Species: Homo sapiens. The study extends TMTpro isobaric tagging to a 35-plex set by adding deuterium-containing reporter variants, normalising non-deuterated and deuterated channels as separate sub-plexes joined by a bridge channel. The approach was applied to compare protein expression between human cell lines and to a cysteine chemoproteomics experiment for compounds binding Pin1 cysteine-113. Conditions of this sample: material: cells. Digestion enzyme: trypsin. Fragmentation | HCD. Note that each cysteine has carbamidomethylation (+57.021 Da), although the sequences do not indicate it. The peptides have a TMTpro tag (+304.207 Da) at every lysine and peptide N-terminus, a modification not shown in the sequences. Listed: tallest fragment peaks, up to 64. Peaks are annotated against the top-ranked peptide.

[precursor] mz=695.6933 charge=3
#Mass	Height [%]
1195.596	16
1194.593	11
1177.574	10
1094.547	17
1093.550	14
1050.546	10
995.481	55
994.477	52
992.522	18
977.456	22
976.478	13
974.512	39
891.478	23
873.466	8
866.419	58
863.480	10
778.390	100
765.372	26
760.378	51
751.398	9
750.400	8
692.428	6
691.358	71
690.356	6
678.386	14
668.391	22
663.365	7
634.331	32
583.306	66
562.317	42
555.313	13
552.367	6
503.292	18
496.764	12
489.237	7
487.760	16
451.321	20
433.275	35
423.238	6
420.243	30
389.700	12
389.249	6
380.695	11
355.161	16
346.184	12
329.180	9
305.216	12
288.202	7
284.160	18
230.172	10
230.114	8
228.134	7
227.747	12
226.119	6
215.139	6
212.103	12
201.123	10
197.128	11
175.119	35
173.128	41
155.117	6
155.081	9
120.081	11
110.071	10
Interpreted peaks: y1 = 175.119; y2 = 288.202; y3 = 389.249; y4 = 503.292; y5 = 634.331; y6 = 765.372; y7 = 866.419; y8 = 994.477; y9 = 1093.550; y10 = 1194.593; b1 = 433.275; b2 = 562.317; b3 = 691.358; b4 = 778.390; b5 = 891.478; b6 = 992.522; y8-H2O = 976.478; y8-NH3 = 977.456; y8-NH3^2 = 489.237; y10-NH3 = 1177.574; b4-H2O = 760.378; b5-H2O = 873.466; b6-H2O = 974.512; a3 = 663.365; a5 = 863.480; int(SI-CO) = 173.128; int(IT-H2O) = 197.128; int(SI) = 201.123; int(QT-H2O) = 212.103; int(IT) = 215.139; int(VQ) = 228.134; int(QT) = 230.114; int(TVQ) = 329.180; whole tag = 305.216; y8 iso1 = 995.481; y9 iso1 = 1094.547
Possible sequences:
#1 QEESITVQTMMNTLR - very strong, 99%
Mods: only the fixed ones
Formula: C80[13C]7H150N22[15N]2O30S2
Precursor mass error: +0.7 ppm
Backbone bonds with an ion: 14 of 14
Protein match: Secernin-1 (SCRN1, Q12765)
Neutral mass: 2084.058 Da
Residues whose order the peaks leave open: none